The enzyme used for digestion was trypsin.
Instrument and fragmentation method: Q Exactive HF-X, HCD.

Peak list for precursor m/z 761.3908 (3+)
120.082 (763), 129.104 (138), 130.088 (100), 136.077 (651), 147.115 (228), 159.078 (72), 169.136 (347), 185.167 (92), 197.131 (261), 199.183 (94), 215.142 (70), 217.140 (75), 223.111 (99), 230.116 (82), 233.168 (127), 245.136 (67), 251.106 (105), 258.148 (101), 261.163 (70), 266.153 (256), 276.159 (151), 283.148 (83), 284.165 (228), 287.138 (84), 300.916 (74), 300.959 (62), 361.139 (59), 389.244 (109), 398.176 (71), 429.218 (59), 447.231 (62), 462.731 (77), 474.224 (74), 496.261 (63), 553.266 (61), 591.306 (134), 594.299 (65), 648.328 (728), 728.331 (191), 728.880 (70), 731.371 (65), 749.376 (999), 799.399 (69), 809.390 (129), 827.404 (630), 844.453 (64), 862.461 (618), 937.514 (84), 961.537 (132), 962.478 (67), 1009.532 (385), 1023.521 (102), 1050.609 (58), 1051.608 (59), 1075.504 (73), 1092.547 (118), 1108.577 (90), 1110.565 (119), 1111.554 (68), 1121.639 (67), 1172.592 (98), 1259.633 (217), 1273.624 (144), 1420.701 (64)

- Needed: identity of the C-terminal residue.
  K, lysine.

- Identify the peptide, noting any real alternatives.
    DKYSSFVPVSYFLTGSDIEK - very strong, 99%

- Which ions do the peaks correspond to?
  120.082 Imm-F, 129.104 y1-H2O, 130.088 y1-NH3, 136.077 Imm-Y, 147.115 y1, 159.078 TG internal, 169.136 VP-CO internal, 197.131 VP internal, 215.142 LT internal, 223.111 YS-CO internal, 233.168 FL-CO internal, 251.106 YS internal, 258.148 y2-H2O, 261.163 FL internal, 266.153 PVS-H2O internal, 276.159 y2, 284.165 PVS internal, 361.139 TGSD internal, 389.244 y3, 398.176 SYF internal, 447.231 PVSY internal, 462.731 b8++, 496.261 y9-H2O++, 591.306 y5, 594.299 PVSYF internal, 648.328 y6, 728.331 b6, 731.371 y7-H2O, 749.376 y7, 809.390 b7-H2O, 827.404 b7, 844.453 y8-H2O, 862.461 y8, 1009.532 y9, 1023.521 b9, 1092.547 b10-H2O, 1110.565 b10, 1172.592 y10, 1259.633 y11, 1273.624 b11, 1420.701 b12